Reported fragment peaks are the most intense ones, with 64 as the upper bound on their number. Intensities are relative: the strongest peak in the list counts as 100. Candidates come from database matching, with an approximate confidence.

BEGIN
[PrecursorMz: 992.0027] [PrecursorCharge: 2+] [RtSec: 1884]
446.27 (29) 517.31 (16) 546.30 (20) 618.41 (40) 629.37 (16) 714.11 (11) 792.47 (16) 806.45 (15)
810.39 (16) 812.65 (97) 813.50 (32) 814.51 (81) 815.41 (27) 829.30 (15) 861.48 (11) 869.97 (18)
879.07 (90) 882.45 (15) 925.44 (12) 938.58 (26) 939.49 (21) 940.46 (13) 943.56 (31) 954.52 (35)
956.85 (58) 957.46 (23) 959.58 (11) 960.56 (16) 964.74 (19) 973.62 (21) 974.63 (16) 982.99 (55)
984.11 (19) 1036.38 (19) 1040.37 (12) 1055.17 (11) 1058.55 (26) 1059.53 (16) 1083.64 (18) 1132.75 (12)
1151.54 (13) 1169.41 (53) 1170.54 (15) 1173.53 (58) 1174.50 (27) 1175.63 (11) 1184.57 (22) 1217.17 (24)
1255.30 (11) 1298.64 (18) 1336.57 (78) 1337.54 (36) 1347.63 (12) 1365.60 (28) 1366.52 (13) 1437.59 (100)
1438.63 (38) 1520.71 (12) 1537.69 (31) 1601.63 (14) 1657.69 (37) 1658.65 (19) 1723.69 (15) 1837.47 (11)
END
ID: IIVGYTYDDEPVTAGQ[+0.9840]LK - 95%
Modifications: deamidation on Q16 | Molecular formula: C90H139N19O31 | Calculated monoisotopic mass: 1981.9884 Da | Mass error: +1.2 ppm | Explained intensity: 62% | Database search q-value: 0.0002 | Residues the ladder does not order: G4-Y5, P11-V12, G15-Q16, L17-K18
Labelled peaks:
- 446.27: y4
- 517.31: y5
- 546.30: b5
- 618.41: y6
- 629.37: b6-H2O
- 792.47: b7-H2O
- 810.39: b7
- 814.51: y8
- 815.41: y8 iso1
- 829.30: y15 2+
- 879.07: y16 2+
- 925.44: b8
- 943.56: y9
- 982.99: precursor-H2O 2+
- 1040.37: b9
- 1058.55: y10
- 1059.53: y10 iso1
- 1151.54: b10-H2O
- 1169.41: b10
- 1170.54: b10 iso1
- 1173.53: y11
- 1174.50: y11 iso1
- 1336.57: y12
- 1337.54: y12 iso1
- 1347.63: b12-H2O
- 1365.60: b12
- 1366.52: b12 iso1
- 1437.59: y13
- 1438.63: y13 iso1
- 1537.69: b14
- 1657.69: y15
- 1658.65: y15 iso1
- 1723.69: b16

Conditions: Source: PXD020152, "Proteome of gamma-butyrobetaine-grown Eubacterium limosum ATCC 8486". Species: Eubacterium limosum. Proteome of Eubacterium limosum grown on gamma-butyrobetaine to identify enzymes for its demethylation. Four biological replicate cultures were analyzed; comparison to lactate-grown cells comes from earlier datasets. Enzyme used for proteolysis: trypsin. For these measurements the instrument was Orbitrap Fusion. MS2 resolution: low (0.5 m/z tolerance).